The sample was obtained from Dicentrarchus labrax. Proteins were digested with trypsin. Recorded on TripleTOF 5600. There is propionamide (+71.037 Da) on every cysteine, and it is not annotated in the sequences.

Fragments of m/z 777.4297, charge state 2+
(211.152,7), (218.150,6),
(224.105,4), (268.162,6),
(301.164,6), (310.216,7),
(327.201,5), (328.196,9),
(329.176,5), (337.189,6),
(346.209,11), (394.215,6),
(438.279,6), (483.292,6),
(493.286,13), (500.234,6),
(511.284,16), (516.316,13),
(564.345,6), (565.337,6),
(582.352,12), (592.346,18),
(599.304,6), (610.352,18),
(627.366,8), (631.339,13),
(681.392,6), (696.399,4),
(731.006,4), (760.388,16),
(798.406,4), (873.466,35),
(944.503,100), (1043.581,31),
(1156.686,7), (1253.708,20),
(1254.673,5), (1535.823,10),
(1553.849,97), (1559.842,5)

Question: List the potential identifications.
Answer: VGSGPLVALEDAVQAK (very high, 99%)

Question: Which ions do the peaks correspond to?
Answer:
218.150 y2
328.196 y3-H2O
329.176 y3-NH3
346.209 y3
483.292 a6
493.286 b6-H2O
511.284 b6
516.316 y5
592.346 b7-H2O
610.352 b7
627.366 y12++
631.339 y6
681.392 b8
760.388 y7
873.466 y8
944.503 y9
1043.581 y10
1253.708 y12
1553.849 p

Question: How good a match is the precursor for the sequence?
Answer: The computed m/z is 777.4303; the error is therefore -0.8 ppm.

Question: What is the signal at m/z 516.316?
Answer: The peak at m/z 516.316 belongs to y5, i.e. the last 5 residues (AVQAK), charge 1+.

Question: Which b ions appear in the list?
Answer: b6, b7 and b8.